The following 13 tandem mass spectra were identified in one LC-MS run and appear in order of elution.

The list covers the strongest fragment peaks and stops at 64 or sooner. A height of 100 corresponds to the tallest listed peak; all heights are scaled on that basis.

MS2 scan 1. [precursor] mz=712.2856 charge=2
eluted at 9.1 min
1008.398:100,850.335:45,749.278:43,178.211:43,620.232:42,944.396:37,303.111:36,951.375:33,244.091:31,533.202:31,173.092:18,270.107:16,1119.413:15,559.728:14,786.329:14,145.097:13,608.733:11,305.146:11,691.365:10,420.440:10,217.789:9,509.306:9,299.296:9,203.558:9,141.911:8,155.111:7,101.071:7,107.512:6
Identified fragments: 303.111: y(2) +HM(+15.99) | 533.202: y(4) +TE | 620.232: y(5) +S | 749.278: y(6) +E | 850.335: y(7) +T | 951.375: y(8) +T | 1008.398: y(9) +G | 173.092: b(2) +AT | 944.396: y(9)-CH4SO | 1119.413: y(10)-NH3 | 559.728: y(10)-H2O++ | 270.107: b(3)-H2O | 786.329: b(8)-H2O | 145.097: a(2) | 244.091: internal DQ | 101.071: immonium Q
Best candidate: ATDQGTTESTEHM(+15.99) (99%)
Mass error: -0.2 ppm | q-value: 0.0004 | Precursor neutral mass: 1422.557 Da | Stretches of unproven order: A1-T2, D3-Q4, T10-E11, H12-M13

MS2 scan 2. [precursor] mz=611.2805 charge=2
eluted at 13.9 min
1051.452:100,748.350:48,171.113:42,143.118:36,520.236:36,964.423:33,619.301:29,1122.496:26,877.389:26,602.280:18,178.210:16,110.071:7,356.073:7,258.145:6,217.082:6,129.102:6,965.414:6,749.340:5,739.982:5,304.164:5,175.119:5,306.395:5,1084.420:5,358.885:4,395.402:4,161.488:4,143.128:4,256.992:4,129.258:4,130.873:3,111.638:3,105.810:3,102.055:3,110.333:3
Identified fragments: 175.119: y(1) +R | 304.164: y(2) +E | 520.236: y(4) +SE | 619.301: y(5) +V | 748.350: y(6) +E | 877.389: y(7) +E | 964.423: y(8) +S | 1051.452: y(9) +S | 1122.496: y(10) +A | 171.113: b(2) +VA | 258.145: b(3) +S | 143.118: a(2) | 602.280: p-H2O++ | 217.082: internal SE | 102.055: immonium E | 965.414: y(8) iso1
Best candidate: VASSEEVSEER (90%)
Mass error: -4.6 ppm | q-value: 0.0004 | Precursor neutral mass: 1220.546 Da | Stretches of unproven order: S8-E9

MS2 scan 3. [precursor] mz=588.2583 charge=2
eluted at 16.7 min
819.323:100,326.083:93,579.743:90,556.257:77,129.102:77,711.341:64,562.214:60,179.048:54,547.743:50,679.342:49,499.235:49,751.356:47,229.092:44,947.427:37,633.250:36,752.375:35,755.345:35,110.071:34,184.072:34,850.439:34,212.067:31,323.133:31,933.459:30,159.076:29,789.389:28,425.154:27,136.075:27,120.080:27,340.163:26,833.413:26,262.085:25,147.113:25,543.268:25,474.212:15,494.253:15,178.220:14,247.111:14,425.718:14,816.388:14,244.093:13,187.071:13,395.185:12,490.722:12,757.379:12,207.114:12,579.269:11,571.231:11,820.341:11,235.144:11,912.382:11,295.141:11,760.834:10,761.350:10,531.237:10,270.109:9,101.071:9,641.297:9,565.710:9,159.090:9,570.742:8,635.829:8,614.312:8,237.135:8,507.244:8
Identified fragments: 179.048: y(1) +C(+57.02) | 326.083: y(2) +M(+15.99) | 425.154: y(3) +V | 562.214: y(4) +H | 633.250: y(5) +A | 819.323: y(6) +W | 947.427: y(7) +K | 474.212: y(7)++ | 531.237: y(8)++ +N | 229.092: b(2) +NN | 543.268: b(4) +KW | 614.312: b(5) +A | 751.356: b(6) +H | 850.439: b(7) +V | 425.718: b(7)++ | 499.235: b(8)++ +M(+15.99) | 262.085: y(2)-CH4SO | 212.067: b(2)-NH3 | 340.163: b(3)-NH3 | 833.413: b(7)-NH3 | 933.459: b(8)-CH4SO | 490.722: b(8)-NH3++ | 556.257: p-CH4SO++ | 579.269: p-H2O++ | 579.743: p-NH3++ | 237.135: internal HV | 247.111: internal VM(+15.99) | 395.185: internal WAH | 494.253: internal WAHV | 110.071: immonium H | 159.090: immonium W
Best candidate: NNKWAHVM(+15.99)C(+57.02) (99%)
Mass error: +0.7 ppm | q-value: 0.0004 | Precursor neutral mass: 1174.502 Da | Stretches of unproven order: none

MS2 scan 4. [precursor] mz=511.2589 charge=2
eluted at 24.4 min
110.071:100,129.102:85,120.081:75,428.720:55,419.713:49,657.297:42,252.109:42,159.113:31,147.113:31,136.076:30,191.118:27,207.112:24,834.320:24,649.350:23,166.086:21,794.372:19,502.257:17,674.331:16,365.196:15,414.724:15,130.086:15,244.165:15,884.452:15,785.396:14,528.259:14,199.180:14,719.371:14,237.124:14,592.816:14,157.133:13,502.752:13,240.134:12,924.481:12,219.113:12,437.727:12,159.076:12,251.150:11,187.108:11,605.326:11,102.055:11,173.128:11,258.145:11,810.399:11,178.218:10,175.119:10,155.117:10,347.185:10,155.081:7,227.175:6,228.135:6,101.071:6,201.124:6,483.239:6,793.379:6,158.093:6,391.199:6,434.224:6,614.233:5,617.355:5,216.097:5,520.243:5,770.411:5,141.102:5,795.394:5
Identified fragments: 166.086: y(1) +F | 237.124: y(2) +A | 770.411: y(6) | 884.452: y(7) +N | 252.109: b(2) +HN | 365.196: b(3) +I | 528.259: b(4) +Y | 657.297: b(5) +E | 785.396: b(6) +K | 428.720: b(7)++ +A | 219.113: y(2)-H2O | 347.185: b(3)-H2O | 419.713: b(7)-H2O++ | 502.257: p-H2O++ | 502.752: p-NH3++ | 228.135: internal NI | 240.134: internal EK-H2O | 258.145: internal EK | 391.199: internal NIY | 520.243: internal NIYE | 102.055: immonium E | 110.071: immonium H | 120.081: immonium F | 136.076: immonium Y
Best candidate: HNIYEKAF (99%)
Mass error: +0.4 ppm | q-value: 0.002 | Precursor neutral mass: 1020.503 Da | Stretches of unproven order: none

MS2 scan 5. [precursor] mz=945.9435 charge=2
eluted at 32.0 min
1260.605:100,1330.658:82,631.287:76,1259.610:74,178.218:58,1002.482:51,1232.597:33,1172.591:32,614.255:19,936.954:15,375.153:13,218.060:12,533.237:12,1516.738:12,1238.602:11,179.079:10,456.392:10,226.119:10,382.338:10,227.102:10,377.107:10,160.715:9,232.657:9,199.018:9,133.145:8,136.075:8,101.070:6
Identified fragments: 631.287: y(6) | 1002.482: y(9) +RSQ | 1172.591: y(11) +GI | 1259.610: y(12) +S | 1330.658: y(13) +A | 1516.738: y(14) +W | 375.153: b(4) | 1260.605: b(12) | 614.255: b(6)-H2O | 1232.597: a(12) | 218.060: internal GC(+57.02) | 226.119: internal QP | 101.070: immonium Q
Best candidate: ASDTWASGIRSQPQGC(+57.02)LG (90%)
Mass error: +1.8 ppm | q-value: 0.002 | Precursor neutral mass: 1889.872 Da | Stretches of unproven order: A1-T4, G8-I9, R10-Q12, P13-G18

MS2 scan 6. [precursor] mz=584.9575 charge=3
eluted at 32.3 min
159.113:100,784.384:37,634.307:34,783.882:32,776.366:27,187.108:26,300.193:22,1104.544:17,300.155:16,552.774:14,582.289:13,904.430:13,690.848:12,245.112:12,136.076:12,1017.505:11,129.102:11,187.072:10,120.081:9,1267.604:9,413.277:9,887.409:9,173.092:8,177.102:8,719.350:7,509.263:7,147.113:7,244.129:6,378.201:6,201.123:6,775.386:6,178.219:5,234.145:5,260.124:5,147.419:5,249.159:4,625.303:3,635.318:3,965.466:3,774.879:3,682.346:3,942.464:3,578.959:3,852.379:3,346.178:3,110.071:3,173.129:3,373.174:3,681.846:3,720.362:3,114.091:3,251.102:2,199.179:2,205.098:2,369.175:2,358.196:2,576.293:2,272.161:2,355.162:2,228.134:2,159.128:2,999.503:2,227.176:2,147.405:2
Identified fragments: 147.113: y(1) +K | 234.145: y(2) +S | 378.201: y(4) +GS | 582.289: y(6) +GF | 719.350: y(7) +H | 776.366: y(8) +G | 904.430: y(9) +Q | 1017.505: y(10) +L | 509.263: y(10)++ | 1104.544: y(11) +S | 552.774: y(11)++ | 1267.604: y(12) +Y | 634.307: y(12)++ | 690.848: y(13)++ +I | 783.882: y(15)++ +GE | 187.108: b(2) +SV | 244.129: b(3) +G | 373.174: b(4) +E | 129.102: y(1)-H2O | 887.409: y(9)-NH3 | 999.503: y(10)-H2O | 625.303: y(12)-H2O++ | 681.846: y(13)-H2O++ | 682.346: y(13)-NH3++ | 774.879: y(15)-H2O++ | 355.162: b(4)-H2O | 159.113: a(2) | 578.959: p-H2O+++ | 173.129: internal SL-CO | 177.102: internal GF-CO | 187.072: internal GE | 201.123: internal SL | 205.098: internal GF | 251.102: internal YS | 300.155: internal GEI | 110.071: immonium H | 120.081: immonium F | 136.076: immonium Y | 720.362: y(7) iso1 | 784.384: y(15)++ iso1
Best candidate: SVGEIYSLQGHGFGSSK (99%)
Mass error: +1.6 ppm | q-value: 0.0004 | Precursor neutral mass: 1751.851 Da | Stretches of unproven order: S1-V2, G12-F13, G14-S15

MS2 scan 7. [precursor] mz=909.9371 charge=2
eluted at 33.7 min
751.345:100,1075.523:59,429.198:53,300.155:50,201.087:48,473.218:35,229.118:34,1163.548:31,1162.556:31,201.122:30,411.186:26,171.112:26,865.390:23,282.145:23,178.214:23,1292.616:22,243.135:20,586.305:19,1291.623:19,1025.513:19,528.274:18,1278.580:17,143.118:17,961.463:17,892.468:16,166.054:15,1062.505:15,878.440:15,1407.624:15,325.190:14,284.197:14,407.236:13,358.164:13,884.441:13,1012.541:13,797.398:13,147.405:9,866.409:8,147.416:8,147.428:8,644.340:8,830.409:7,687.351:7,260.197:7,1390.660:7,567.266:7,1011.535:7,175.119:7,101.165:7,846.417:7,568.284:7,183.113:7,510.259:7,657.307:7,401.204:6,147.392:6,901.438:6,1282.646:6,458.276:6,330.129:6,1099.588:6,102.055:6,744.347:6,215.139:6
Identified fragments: 166.054: y(1) +M(+15.99) | 407.236: y(3) +KI | 567.266: y(4) +C(+57.02) | 751.345: y(6) +PS | 865.390: y(7) +N | 1075.523: y(9) +PL | 1162.556: y(10) +S | 1291.623: y(11) +E | 1390.660: y(12) +V | 229.118: b(2) +EV | 300.155: b(3) +A | 429.198: b(4) +E | 528.274: b(5) +V | 657.307: b(6) +E | 744.347: b(7) +S | 215.139: y(2)-CH4SO | 687.351: y(6)-CH4SO | 961.463: y(8)-NH3 | 1011.535: y(9)-CH4SO | 282.145: b(3)-H2O | 411.186: b(4)-H2O | 510.259: b(5)-H2O | 102.055: a(1) | 201.122: a(2) | 401.204: a(4) | 901.438: p-NH3++ | 143.118: internal VA-CO | 171.112: internal VA | 201.087: internal AE | 325.190: internal PLN | 358.164: internal EVE | 473.218: internal PSC(+57.02)K | 586.305: internal PSC(+57.02)KI | 1163.548: y(10) iso1 | 1292.616: y(11) iso1
Best candidate: EVAEVESPLNPSC(+57.02)KIM(+15.99) (99%)
Mass error: +3.1 ppm | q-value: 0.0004 | Precursor neutral mass: 1817.860 Da | Stretches of unproven order: E1-V2, P8-L9, P11-S12, K14-I15

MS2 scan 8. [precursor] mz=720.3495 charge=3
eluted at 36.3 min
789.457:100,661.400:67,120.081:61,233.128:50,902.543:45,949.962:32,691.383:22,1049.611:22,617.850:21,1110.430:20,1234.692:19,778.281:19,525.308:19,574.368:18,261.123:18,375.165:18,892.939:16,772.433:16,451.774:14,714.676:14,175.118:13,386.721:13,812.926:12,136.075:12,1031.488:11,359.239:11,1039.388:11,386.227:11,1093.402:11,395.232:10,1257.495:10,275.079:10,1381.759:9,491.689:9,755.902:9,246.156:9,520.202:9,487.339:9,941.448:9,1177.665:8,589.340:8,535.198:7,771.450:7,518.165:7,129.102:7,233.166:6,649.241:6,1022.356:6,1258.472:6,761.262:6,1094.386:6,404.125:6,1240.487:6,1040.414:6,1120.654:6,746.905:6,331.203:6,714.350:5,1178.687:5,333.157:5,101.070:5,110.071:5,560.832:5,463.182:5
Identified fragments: 175.118: y(1) +R | 246.156: y(2) +A | 359.239: y(3) +L | 487.339: y(4) +K | 574.368: y(5) +S | 661.400: y(6) +S | 331.203: y(6)++ | 789.457: y(7) +Q | 395.232: y(7)++ | 902.543: y(8) +I | 451.774: y(8)++ | 1049.611: y(9) +F | 525.308: y(9)++ | 1120.654: y(10) +A | 560.832: y(10)++ | 1177.665: y(11) +G | 589.340: y(11)++ | 1234.692: y(12) +G | 617.850: y(12)++ | 1381.759: y(13) +F | 691.383: y(13)++ | 755.902: y(14)++ +E | 812.926: y(15)++ +N | 892.939: y(16)++ +C(+57.02) | 949.962: y(17)++ +N | 1031.488: y(18)++ +Y | 261.123: b(2) +PY | 375.165: b(3) +N | 535.198: b(4) +C(+57.02) | 649.241: b(5) +N | 778.281: b(6) +E | 1039.388: b(9) +FGG | 1110.430: b(10) +A | 1257.495: b(11) +F | 771.450: y(7)-H2O | 772.433: y(7)-NH3 | 386.227: y(7)-H2O++ | 386.721: y(7)-NH3++ | 746.905: y(14)-H2O++ | 941.448: y(17)-NH3++ | 518.165: b(4)-NH3 | 761.262: b(6)-NH3 | 1022.356: b(9)-NH3 | 1093.402: b(10)-NH3 | 233.128: a(2) | 714.350: p-H2O+++ | 714.676: p-NH3+++ | 275.079: internal NC(+57.02) | 333.157: internal FGGA | 404.125: internal C(+57.02)NE | 101.070: immonium Q | 120.081: immonium F | 136.075: immonium Y | 1178.687: y(11) iso1
Best candidate: PYNC(+57.02)NEFGGAFIQSSKLAR (99%)
Mass error: +0.0 ppm | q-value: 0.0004 | Precursor neutral mass: 2158.027 Da | Stretches of unproven order: none

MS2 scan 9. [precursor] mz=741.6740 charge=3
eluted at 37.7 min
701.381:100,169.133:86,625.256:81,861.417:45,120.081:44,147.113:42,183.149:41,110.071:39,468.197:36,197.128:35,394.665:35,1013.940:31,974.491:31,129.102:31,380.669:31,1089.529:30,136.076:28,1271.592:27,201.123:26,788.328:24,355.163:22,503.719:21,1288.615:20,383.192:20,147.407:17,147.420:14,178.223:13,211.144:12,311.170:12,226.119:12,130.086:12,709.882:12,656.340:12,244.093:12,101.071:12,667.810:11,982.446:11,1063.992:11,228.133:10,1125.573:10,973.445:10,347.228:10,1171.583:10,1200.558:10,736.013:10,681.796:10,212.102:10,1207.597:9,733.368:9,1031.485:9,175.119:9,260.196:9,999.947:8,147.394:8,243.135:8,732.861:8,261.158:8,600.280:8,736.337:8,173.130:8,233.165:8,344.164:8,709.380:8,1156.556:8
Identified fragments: 147.113: y(1) +K | 260.196: y(2) +L | 347.228: y(3) +S | 701.381: y(6) +PEQ | 861.417: y(7) +C(+57.02) | 974.491: y(8) +L | 1089.529: y(9) +D | 1288.615: y(11) +AQ | 1013.940: y(16)++ | 197.128: b(2) +PV | 344.164: b(3) +M(+15.99) | 788.328: b(6) +C(+57.02)FH | 394.665: b(6)++ | 468.197: b(7)++ +F | 503.719: b(8)++ +A | 625.256: b(10)++ +QD | 681.796: b(11)++ +L | 129.102: y(1)-H2O | 130.086: y(1)-NH3 | 1200.558: y(10)-NH3 | 600.280: y(10)-H2O++ | 1271.592: y(11)-NH3 | 169.133: a(2) | 173.130: internal SL-CO | 201.123: internal SL | 244.093: internal QD | 355.163: internal PEQ | 101.071: immonium Q | 110.071: immonium H | 120.081: immonium F
Best candidate: PVM(+15.99)C(+57.02)FHFAQDLC(+57.02)PEQSLK (99%)
Mass error: +1.9 ppm | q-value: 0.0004 | Precursor neutral mass: 2222.000 Da | Stretches of unproven order: P1-V2, C4-H6, P13-Q15

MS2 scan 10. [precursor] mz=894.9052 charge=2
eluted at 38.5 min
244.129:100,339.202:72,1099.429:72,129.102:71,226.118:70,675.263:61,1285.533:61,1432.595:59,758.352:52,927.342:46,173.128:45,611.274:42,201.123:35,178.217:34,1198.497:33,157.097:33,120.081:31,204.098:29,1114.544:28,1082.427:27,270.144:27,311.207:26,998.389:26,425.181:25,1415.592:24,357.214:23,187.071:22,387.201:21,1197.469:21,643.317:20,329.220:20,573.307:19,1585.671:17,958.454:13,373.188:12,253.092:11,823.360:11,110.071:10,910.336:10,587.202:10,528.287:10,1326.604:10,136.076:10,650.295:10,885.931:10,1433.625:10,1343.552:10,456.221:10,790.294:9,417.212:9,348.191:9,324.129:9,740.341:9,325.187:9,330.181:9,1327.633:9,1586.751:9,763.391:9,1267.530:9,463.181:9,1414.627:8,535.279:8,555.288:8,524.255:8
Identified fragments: 204.098: y(2) +NA | 463.181: y(5) +SGD | 675.263: y(7) +PD | 790.294: y(8) +D | 927.342: y(9) +H | 998.389: y(10) +A | 1099.429: y(11) +T | 1198.497: y(12) +V | 1285.533: y(13) +S | 1432.595: y(14) +F | 157.097: b(2) +GV | 244.129: b(3) +S | 357.214: b(4) +I | 1114.544: b(11) | 1326.604: b(13) +PD | 187.071: y(2)-NH3 | 910.336: y(9)-NH3 | 1267.530: y(13)-H2O | 1415.592: y(14)-NH3 | 226.118: b(3)-H2O | 339.202: b(4)-H2O | 573.307: b(6)-H2O | 129.102: a(2) | 329.220: a(4) | 173.128: internal SI-CO | 201.123: internal SI | 253.092: internal HD | 324.129: internal AHD | 330.181: internal SIF-H2O | 348.191: internal SIF | 425.181: internal TAHD | 110.071: immonium H | 120.081: immonium F
Best candidate: GVSIFSVTAHDPDSGDNA (99%)
Mass error: -0.2 ppm | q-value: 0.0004 | Precursor neutral mass: 1787.796 Da | Stretches of unproven order: G1-V2, P12-D13, S14-D16, N17-A18

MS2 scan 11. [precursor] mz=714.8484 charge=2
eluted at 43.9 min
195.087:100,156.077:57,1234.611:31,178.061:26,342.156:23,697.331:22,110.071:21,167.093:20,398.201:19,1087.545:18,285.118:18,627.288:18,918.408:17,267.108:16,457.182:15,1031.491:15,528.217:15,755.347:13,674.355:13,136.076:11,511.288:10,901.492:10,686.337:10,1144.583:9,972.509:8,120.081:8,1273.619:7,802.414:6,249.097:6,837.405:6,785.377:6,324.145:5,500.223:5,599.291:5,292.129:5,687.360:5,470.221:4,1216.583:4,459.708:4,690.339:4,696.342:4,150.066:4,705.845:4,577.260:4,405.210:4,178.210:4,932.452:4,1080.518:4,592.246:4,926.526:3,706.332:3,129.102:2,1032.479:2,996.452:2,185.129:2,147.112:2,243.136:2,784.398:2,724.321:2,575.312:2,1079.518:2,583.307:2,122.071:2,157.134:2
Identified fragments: 156.077: y(1) +H | 285.118: y(2) +E | 398.201: y(3) +L | 511.288: y(4) +L | 674.355: y(5) +Y | 802.414: y(6) +Q | 972.509: y(8) +AV | 1087.545: y(9) +D | 1234.611: y(10) +F | 686.337: y(11)++ +H | 195.087: b(2) +GH | 342.156: b(3) +F | 457.182: b(4) +D | 528.217: b(5) +A | 627.288: b(6) +V | 755.347: b(7) +Q | 918.408: b(8) +Y | 459.708: b(8)++ | 1031.491: b(9) +L | 1144.583: b(10) +L | 1273.619: b(11) +E | 267.108: y(2)-H2O | 784.398: y(6)-H2O | 785.377: y(6)-NH3 | 1216.583: y(10)-H2O | 324.145: b(3)-H2O | 167.093: a(2) | 500.223: a(5) | 599.291: a(6) | 705.845: p-H2O++ | 706.332: p-NH3++ | 243.136: internal LE | 292.129: internal QY | 405.210: internal QYL | 110.071: immonium H | 120.081: immonium F | 136.076: immonium Y | 1032.479: b(9) iso1
Best candidate: GHFDAVQYLLEH (99%)
Mass error: -0.8 ppm | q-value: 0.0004 | Precursor neutral mass: 1427.682 Da | Stretches of unproven order: none

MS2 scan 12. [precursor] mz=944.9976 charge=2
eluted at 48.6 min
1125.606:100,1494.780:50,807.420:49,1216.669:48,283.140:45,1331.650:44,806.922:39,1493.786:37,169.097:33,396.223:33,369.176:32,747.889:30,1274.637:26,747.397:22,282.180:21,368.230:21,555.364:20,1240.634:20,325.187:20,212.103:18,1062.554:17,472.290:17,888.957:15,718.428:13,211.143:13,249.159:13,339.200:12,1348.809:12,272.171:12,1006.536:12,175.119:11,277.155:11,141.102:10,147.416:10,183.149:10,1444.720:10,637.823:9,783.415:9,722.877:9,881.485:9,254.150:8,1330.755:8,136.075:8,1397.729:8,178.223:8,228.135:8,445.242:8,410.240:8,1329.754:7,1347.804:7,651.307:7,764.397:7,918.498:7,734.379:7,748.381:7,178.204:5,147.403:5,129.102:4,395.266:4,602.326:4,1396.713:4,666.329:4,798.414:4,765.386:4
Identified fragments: 175.119: y(1) +R | 272.171: y(2) +P | 472.290: y(4) +TV | 734.379: y(6) +FD | 918.498: y(8) +AL | 1062.554: y(10) +GS | 1274.637: y(12) +PD | 637.823: y(12)++ | 1331.650: y(13) +G | 666.329: y(13)++ | 1444.720: y(14) +L | 722.877: y(14)++ | 806.922: y(16)++ +PA | 277.155: b(2) +LY | 445.242: b(4) +PA | 798.414: y(16)-NH3++ | 249.159: a(2) | 282.180: internal PAL | 339.200: internal PALG | 136.075: immonium Y | 807.420: y(16)++ iso1
Best candidate: LYPALGPDGSALFDTVPR (99%)
Mass error: +4.0 ppm | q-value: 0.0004 | Precursor neutral mass: 1887.981 Da | Stretches of unproven order: L1-Y2, P3-A4, P7-D8, G9-S10, A11-L12, F13-D14, T15-V16

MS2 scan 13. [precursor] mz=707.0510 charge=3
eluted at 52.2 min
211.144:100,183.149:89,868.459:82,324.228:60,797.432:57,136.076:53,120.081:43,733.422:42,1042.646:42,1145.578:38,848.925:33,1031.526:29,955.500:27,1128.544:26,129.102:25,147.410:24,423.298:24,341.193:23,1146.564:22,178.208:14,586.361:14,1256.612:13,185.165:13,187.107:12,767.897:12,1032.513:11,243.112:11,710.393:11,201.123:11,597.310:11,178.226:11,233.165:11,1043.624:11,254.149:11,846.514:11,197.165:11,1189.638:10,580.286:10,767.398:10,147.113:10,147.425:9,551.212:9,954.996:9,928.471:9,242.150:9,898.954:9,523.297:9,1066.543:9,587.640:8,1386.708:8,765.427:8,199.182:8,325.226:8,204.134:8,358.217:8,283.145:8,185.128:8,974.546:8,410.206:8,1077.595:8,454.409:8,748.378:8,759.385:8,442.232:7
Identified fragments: 147.113: y(1) +K | 204.134: y(2) +G | 341.193: y(3) +H | 597.310: y(5) +QQ | 710.393: y(6) +L | 797.432: y(7) +S | 868.459: y(8) +A | 1031.526: y(9) +Y | 1145.578: y(10) +N | 1386.708: y(12) +LQ | 767.398: y(13)++ +F | 848.925: y(14)++ +Y | 954.996: y(16)++ +IV | 211.144: b(2) +PL | 324.228: b(3) +I | 423.298: b(4) +V | 586.361: b(5) +Y | 733.422: b(6) +F | 846.514: b(7) +L | 129.102: y(1)-H2O | 187.107: y(2)-NH3 | 580.286: y(5)-NH3 | 1128.544: y(10)-NH3 | 1256.612: y(11)-NH3 | 183.149: a(2) | 201.123: internal SL | 242.150: internal LQ | 243.112: internal QN | 410.206: internal VYF | 523.297: internal IVYF | 120.081: immonium F | 136.076: immonium Y | 325.226: b(3) iso1 | 767.897: y(13)++ iso1 | 1032.513: y(9) iso1 | 1146.564: y(10) iso1
Best candidate: PLIVYFLQNYASLQQHGK (99%)
Mass error: +2.3 ppm | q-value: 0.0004 | Precursor neutral mass: 2118.131 Da | Stretches of unproven order: P1-L2

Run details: Recorded for this sample: run type: standard; material: synthetic tryptic peptide pool. Measured on Orbitrap Fusion ETD (HCD). Source: synthetic peptides.